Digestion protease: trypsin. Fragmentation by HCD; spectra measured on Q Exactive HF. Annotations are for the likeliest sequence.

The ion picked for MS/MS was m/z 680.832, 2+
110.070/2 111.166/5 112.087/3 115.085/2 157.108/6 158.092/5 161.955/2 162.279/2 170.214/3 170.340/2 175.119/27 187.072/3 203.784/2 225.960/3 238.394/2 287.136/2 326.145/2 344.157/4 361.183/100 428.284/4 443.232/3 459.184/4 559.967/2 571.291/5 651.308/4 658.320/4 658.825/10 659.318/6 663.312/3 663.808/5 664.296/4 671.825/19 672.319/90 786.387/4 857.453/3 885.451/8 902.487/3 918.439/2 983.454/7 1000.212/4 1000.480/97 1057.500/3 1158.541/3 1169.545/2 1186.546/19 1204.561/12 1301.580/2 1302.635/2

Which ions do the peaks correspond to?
{"112.09": "Imm-R-NH3", "157.11": "y1-H2O", "158.09": "y1-NH3", "175.12": "y1", "187.07": "int. GE", "287.14": "y2-NH3", "344.16": "y3-NH3", "361.18": "y3", "443.23": "b4", "459.18": "y4-NH3", "571.29": "b5", "658.32": "b6", "671.83": "parent-H2O(2+)", "672.32": "parent-NH3(2+)", "786.39": "b7", "857.45": "a8", "885.45": "b8", "918.44": "y8", "983.45": "b9-NH3", "1000.48": "b9", "1057.50": "b10", "1158.54": "a11", "1186.55": "b11", "1204.56": "y11"}

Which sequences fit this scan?
RGQTQSQVDGER (secure)

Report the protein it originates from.
Spectrin beta chain (F2P81_008765, A0A6A4T577), residues 1608 to 1619; it is shared, with other genes numbering 2.